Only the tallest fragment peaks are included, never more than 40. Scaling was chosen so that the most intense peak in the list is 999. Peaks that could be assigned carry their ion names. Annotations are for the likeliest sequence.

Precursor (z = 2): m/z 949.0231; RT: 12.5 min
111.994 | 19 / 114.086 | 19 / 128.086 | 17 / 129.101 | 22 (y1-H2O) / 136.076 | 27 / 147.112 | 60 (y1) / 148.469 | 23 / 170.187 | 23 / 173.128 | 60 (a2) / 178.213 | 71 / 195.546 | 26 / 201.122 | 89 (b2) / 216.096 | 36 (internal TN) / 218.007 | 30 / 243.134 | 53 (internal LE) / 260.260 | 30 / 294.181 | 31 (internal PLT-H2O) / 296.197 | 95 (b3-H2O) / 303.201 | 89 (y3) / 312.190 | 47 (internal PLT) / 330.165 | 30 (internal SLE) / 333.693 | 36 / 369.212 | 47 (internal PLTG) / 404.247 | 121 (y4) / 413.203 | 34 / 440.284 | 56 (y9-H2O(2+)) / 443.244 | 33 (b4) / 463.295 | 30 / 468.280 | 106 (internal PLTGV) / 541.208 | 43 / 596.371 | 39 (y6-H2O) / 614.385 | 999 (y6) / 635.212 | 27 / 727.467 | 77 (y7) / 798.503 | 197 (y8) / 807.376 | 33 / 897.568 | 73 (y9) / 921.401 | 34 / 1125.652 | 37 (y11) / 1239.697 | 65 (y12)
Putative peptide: ISLETNNNNVAIPLTGVK, probability 0.99
Mods: none; Elemental formula: C82H141N23O28

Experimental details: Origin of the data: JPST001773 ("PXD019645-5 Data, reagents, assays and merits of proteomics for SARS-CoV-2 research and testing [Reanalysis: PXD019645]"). The peptides result from digestion with trypsin. MS instrument: Orbitrap Fusion Lumos.